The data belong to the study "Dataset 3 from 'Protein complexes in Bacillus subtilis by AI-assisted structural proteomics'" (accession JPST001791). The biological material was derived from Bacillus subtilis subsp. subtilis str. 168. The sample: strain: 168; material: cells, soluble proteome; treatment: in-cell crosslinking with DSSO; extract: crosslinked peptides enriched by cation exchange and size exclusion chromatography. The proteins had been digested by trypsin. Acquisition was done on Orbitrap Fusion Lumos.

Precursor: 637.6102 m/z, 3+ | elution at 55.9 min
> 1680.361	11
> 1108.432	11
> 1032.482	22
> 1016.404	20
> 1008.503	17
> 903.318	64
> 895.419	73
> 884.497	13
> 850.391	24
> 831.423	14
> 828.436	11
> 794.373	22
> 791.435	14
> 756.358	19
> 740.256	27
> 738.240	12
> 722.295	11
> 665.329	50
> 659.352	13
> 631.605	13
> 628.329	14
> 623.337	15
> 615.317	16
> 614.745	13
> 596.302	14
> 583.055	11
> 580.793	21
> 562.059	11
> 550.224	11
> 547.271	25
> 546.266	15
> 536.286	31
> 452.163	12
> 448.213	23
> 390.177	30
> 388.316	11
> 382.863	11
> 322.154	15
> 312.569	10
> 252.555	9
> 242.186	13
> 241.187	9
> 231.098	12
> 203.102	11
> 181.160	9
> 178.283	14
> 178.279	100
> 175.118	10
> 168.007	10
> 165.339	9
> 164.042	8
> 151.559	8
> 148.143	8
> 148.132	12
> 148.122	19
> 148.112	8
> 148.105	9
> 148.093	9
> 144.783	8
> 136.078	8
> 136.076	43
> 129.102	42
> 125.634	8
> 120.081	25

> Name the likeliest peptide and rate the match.
DM[Oxidation]QDSFYITEETLM[Oxidation]R, almost certain

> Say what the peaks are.
y1 175.118 | y2 322.154 | y4 536.286 | y5 665.329 | y6 794.373 | y7 895.419 | y7++ 448.213 | y8 1008.503 | b6 740.256 | b7 903.318 | b8 1016.404 | y7-CH4SO 831.423 | p-H2O+++ 631.605 | F immonium 120.081 | Y immonium 136.076

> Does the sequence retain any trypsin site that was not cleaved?
Missed cleavages: none.